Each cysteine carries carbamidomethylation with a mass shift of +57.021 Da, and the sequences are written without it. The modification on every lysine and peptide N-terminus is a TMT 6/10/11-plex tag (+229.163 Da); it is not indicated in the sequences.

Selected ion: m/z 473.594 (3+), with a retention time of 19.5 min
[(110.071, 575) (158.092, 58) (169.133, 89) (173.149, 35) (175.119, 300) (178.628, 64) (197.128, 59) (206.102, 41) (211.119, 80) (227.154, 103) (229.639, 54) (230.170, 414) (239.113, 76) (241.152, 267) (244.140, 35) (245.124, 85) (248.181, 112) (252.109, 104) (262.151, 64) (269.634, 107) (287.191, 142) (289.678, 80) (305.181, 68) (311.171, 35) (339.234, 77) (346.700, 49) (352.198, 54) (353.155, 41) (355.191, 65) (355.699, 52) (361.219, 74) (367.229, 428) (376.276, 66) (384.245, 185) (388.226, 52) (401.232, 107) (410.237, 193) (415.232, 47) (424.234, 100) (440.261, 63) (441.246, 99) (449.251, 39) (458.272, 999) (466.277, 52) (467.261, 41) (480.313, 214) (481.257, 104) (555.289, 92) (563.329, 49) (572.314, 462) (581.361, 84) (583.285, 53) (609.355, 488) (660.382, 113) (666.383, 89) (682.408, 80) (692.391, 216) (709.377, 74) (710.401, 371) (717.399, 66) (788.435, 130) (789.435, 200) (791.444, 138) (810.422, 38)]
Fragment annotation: 175.119 is y(1) +R; 262.151 is y(2) +S; 361.219 is y(3) +V; 458.272 is y(4) +P; 229.639 is y(4)++; 572.314 is y(5) +N; 709.377 is y(6) +H; 355.191 is y(6)++; 810.422 is y(7) +T; 367.229 is b(1) +H; 480.313 is b(2) +L; 609.355 is b(3) +E; 305.181 is b(3)++; 710.401 is b(4) +T; 424.234 is b(5)++ +H; 481.257 is b(6)++ +N; 158.092 is y(1)-NH3; 244.140 is y(2)-H2O; 245.124 is y(2)-NH3; 440.261 is y(4)-H2O; 441.246 is y(4)-NH3; 555.289 is y(5)-NH3; 692.391 is b(4)-H2O; 346.700 is b(4)-H2O++; 415.232 is b(5)-H2O++; 339.234 is a(1); 581.361 is a(3); 682.408 is a(4); 169.133 is PV-CO internal; 197.128 is PV internal; 211.119 is TH-CO internal; 239.113 is TH internal; 252.109 is HN internal; 311.171 is NPV internal; 353.155 is THN internal; 110.071 is H immonium; 230.170 is tag ion
First choice: HLETHNPVSR
Confidence in the match: 99%
Formula: C58[13C]4H100N19[15N]O18; Bonds covered: 9 of 9

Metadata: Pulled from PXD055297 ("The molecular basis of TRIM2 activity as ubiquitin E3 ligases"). Species in the dataset: Homo sapiens and Mus musculus. Conditions of this sample: method: TMT isobaric labelling, high pH reversed-phase fractionation, nanoLC-MS/MS DDA; fraction: fraction 7. The proteins had been digested by trypsin. Fragmentation = HCD.